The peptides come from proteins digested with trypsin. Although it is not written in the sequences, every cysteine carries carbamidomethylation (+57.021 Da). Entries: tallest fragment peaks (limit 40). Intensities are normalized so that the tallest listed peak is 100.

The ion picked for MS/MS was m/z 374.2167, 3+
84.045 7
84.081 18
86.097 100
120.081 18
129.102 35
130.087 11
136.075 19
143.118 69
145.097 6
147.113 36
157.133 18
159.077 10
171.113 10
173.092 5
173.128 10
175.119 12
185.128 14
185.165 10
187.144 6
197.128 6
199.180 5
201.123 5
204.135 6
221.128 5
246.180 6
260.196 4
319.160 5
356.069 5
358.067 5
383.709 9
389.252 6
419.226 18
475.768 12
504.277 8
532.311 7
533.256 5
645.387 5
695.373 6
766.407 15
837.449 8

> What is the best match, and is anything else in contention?
GIIAAYKQEK
Estimated probability: 0.99

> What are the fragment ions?
y1 147.113, y4 532.311, y5 695.373, y6 766.407, y6²⁺ 383.709, y7 837.449, y7²⁺ 419.226, y8²⁺ 475.768, b2 171.113, y1-H2O 129.102, y1-NH3 130.087, a2 143.118, IA-CO internal 157.133, IA internal 185.128, immonium E-H2O 84.045, immonium K-NH3 84.081, immonium L/I 86.097, immonium Y 136.075

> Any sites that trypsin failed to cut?
Missed after K7; count 1.